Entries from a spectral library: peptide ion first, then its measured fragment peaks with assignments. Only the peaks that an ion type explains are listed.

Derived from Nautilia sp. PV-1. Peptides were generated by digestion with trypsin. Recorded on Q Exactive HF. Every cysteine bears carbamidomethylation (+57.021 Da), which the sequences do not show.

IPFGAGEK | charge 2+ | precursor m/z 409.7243
<pre>
- 120.081; 5 = imm. F
- 129.102; 9 = y1-H2O
- 130.086; 8 = y1-NH3
- 147.113; 11 = y1
- 183.149; 9 = a2
- 187.071; 4 = int GE
- 205.097; 2 = int FG
- 211.144; 6 = b2
- 217.133; 34 = int PF-CO
- 245.128; 10 = int PF
- 258.144; 3 = y2-H2O
- 276.134; 2 = int FGA
- 276.155; 2 = y2
- 302.149; 5 = int PFG
- 315.130; 5 = int GAGE
- 333.156; 1 = int FGAG
- 333.176; 13 = y3
- 344.175; 2 = y7-H2O^2
- 353.181; 100 = y7^2
- 373.186; 6 = int PFGA
- 404.213; 8 = y4
- 430.207; 2 = int PFGAG
- 443.224; 1 = y5-H2O
- 461.235; 57 = y5
- 559.250; 9 = int PFGAGE
- 590.292; 3 = y6-H2O
- 608.303; 79 = y6
- 687.347; 4 = y7-H2O
- 705.355; 62 = y7
</pre>
How sure: confident, 99%

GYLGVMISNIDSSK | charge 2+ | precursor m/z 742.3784
<pre>
- 129.102; 14 = y1-H2O
- 136.076; 24 = imm. Y
- 147.113; 5 = y1
- 171.113; 7 = int LG
- 193.097; 57 = a2
- 201.123; 17 = int IS
- 202.082; 5 = int SN
- 221.092; 42 = b2
- 228.134; 4 = int NI
- 229.118; 9 = int ID
- 234.145; 6 = y2
- 270.181; 10 = int LGV
- 288.137; 7 = int GVM
- 315.166; 5 = int ISN
- 321.176; 17 = y3
- 334.176; 19 = b3
- 363.203; 10 = a4
- 391.197; 27 = b4
- 401.221; 6 = int LGVM
- 430.193; 5 = int SNID
- 436.203; 23 = y4
- 446.206; 4 = int MISN
- 462.270; 20 = a5
- 490.265; 11 = b5
- 549.288; 8 = y5
- 593.311; 5 = a6
- 621.306; 5 = b6
- 663.329; 15 = y6
- 750.361; 71 = y7
- 821.426; 5 = b8
- 863.446; 56 = y8
- 976.476; 5 = y9-H2O
- 994.485; 100 = y9
- 1093.552; 18 = y10
- 1150.577; 59 = y11
- 1263.660; 8 = y12
</pre>
How sure: confident, 99%

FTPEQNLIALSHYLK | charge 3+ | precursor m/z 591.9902
<pre>
- 120.081; 72 = imm. F
- 129.102; 7 = y1-H2O
- 147.113; 9 = y1
- 199.108; 10 = int TP
- 221.129; 89 = a2
- 227.103; 22 = int PE
- 249.123; 46 = b2
- 355.162; 30 = int PEQ
- 469.203; 31 = int PEQN
- 501.245; 12 = int LSHY
- 560.318; 8 = y4
- 582.288; 58 = int PEQNL
- 641.369; 8 = y11-H2O^2
- 647.351; 39 = y5
- 650.376; 7 = y11^2
- 760.434; 36 = y6
- 763.422; 24 = y13^2
- 763.922; 30 = y13^2 iso1
- 831.473; 100 = y7
- 944.557; 36 = y8
- 1057.641; 20 = y9
- 1171.685; 9 = y10
</pre>
How sure: confident, 99%